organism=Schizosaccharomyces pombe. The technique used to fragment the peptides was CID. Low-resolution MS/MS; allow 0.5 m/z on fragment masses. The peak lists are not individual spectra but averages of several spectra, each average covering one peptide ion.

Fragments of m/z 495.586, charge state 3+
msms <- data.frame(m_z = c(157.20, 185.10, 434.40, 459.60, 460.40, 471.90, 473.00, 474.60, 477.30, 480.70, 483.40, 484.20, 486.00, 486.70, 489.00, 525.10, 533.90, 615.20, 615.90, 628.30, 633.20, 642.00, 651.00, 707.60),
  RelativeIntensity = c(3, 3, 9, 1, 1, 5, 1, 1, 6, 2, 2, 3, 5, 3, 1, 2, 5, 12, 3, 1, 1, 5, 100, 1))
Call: ALAYLHSTGVC(cam)HR, confident, 99%
Mods: carbamidomethylation on C11
Molecular formula: C64H101N21O18S
Theoretical neutral mass: 1483.7354 Da
Intensity explained: 79%
Backbone bonds with an ion: 4 of 12
Source protein: Protein kinase gsk31 (gsk31, Q9URT9)
Protein's organism: Schizosaccharomyces pombe
Order not shown by the fragments: A1-L2, H6-R13
Explained peaks: y8++ = 477.30; y9++ = 533.90; y10++ = 615.20; y11++ = 651.00; y11+++ = 434.40; b2+ = 185.10; y11-H2O++ = 642.00